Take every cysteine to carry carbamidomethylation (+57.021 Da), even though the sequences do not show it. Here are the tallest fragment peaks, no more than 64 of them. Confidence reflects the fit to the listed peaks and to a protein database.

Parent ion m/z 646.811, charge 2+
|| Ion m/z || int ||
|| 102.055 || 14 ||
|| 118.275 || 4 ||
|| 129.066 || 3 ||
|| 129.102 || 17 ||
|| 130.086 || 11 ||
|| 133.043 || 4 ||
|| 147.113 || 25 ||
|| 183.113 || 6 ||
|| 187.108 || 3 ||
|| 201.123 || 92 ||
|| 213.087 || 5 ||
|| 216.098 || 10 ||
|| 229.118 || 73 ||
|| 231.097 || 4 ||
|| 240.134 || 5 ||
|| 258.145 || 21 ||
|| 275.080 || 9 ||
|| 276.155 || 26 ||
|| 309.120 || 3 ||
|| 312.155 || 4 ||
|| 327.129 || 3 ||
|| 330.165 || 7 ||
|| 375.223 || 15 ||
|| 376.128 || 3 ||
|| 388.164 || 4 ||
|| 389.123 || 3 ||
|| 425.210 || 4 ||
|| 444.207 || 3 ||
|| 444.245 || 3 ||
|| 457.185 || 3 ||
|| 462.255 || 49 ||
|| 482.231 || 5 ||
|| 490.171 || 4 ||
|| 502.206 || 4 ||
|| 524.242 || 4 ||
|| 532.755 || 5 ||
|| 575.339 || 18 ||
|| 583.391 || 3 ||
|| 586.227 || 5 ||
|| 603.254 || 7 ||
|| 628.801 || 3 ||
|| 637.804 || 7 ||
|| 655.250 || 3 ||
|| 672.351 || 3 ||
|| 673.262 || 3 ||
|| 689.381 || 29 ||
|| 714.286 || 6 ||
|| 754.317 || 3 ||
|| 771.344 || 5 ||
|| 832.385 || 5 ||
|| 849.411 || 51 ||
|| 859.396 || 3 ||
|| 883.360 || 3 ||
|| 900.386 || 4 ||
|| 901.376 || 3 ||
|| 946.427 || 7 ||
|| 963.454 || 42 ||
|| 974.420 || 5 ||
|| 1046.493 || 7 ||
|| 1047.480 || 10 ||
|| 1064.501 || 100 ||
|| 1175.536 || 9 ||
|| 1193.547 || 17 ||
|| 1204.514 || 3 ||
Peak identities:
- 102.06: immonium E
- 129.10: y1-H2O
- 130.09: y1-NH3
- 133.04: immonium C(cam)
- 147.11: y1
- 187.11: int(SV)
- 201.12: a2
- 213.09: int(ET-H2O)
- 216.10: int(TN)
- 229.12: b2
- 231.10: int(ET)
- 258.15: y2-H2O
- 275.08: int(NC)
- 276.16: y2
- 312.16: b3-H2O
- 330.17: b3
- 375.22: y3
- 376.13: int(TNC)
- 388.16: int(CNL)
- 389.12: int(NCN)
- 425.21: y7(2+)
- 444.21: b4
- 444.25: y4-H2O
- 462.26: y4
- 482.23: y8(2+)
- 490.17: int(TNCN)
- 502.21: int(NCNL)
- 524.24: y9-NH3(2+)
- 532.76: y9(2+)
- 575.34: y5
- 586.23: b5-H2O
- 637.80: p-H2O(2+)
- 672.35: y6-NH3
- 689.38: y6
- 832.39: y7-NH3
- 849.41: y7
- 900.39: b8-H2O
- 901.38: b8-NH3
- 946.43: y8-NH3
- 963.45: y8
- 1046.49: y9-H2O
- 1047.48: y9-NH3
- 1064.50: y9
- 1175.54: y10-H2O
- 1193.55: y10
Match: VETNCNLSVEK
How sure: confident
PTMs: only the fixed ones
Elemental formula: C52H89N15O21S
Calculated mass: 1291.6078 Da
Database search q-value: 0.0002
Organism: Homo sapiens
Observed mass: 1291.607 Da
Stretches of unproven order: none

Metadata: The sample is from Homo sapiens. Protein cleavage by trypsin. The mass spectrometer used was Q Exactive, with HCD as the fragmentation method.